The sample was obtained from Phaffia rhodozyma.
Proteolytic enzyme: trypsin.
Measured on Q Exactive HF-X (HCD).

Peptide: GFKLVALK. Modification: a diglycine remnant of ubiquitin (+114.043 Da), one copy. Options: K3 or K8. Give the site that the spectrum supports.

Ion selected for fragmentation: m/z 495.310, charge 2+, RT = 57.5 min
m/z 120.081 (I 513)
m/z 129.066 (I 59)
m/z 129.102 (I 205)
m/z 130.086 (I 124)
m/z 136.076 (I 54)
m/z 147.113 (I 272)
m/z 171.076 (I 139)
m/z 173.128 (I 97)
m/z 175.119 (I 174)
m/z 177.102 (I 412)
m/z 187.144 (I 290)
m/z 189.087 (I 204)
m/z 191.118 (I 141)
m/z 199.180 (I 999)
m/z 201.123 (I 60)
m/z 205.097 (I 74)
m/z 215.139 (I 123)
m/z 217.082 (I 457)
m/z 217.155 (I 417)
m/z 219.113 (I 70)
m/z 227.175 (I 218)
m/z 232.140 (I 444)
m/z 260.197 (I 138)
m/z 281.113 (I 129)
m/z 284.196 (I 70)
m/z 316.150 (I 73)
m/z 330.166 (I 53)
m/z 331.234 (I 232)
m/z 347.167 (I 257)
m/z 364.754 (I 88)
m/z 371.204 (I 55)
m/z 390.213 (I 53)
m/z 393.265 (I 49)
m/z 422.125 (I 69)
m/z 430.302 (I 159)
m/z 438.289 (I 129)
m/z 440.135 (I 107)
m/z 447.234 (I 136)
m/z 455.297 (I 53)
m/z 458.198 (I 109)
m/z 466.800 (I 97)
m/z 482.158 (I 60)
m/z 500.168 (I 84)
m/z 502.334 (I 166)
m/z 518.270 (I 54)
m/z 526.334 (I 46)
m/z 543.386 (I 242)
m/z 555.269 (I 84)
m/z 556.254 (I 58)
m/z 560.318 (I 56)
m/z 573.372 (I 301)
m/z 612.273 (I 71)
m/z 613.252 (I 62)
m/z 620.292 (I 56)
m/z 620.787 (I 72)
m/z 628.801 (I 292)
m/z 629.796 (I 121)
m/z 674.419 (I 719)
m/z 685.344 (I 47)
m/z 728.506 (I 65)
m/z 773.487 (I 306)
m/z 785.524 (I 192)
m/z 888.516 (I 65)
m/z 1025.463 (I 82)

Judged by y1 at 147.113, y3 at 331.234 and y5 at 543.386, the fit is to K3 and not to K8. With the modification at K3, the peptide reads GFK(gg)LVALK.

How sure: 99%
Explained peaks:
- 120.08: immonium F
- 129.10: y1-H2O
- 130.09: y1-NH3
- 147.11: y1
- 177.10: a2
- 205.10: b2
- 260.20: y2
- 284.20: int(LVA)
- 331.23: y3
- 393.27: y6²⁺
- 430.30: y4
- 447.23: b3
- 455.30: int(K(gg)LV)
- 466.80: y7²⁺
- 526.33: int(K(gg)LVA)
- 543.39: y5
- 560.32: b4
- 785.52: y6
Looks chimeric with: TDVTATLLR (2+, m/z 495.28): y1 175.12, b2 217.08, b3 316.15, y4 502.33, y5 573.37, y6 674.42, y7 773.49, y8 888.52